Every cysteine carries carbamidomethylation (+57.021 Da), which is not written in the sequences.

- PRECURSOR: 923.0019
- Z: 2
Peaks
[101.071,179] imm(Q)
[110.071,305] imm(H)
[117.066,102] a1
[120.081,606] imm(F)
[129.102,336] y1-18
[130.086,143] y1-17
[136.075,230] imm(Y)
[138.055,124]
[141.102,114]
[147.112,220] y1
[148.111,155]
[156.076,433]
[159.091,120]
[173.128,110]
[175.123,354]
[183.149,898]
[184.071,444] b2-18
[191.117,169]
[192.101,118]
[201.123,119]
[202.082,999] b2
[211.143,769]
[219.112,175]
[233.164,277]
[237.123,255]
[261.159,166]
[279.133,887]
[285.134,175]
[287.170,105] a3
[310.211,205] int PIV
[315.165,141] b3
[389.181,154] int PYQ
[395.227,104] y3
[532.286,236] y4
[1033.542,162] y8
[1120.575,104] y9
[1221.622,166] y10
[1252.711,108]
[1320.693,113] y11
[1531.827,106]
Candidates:
#1 [Carbamyl]-TGIPIVTSPYQIHFTK (confidence 0.75)

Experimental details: Species: Rattus norvegicus. The sample: method: nanoLC-MS/MS, data-dependent acquisition, label-free. The digesting enzyme was trypsin.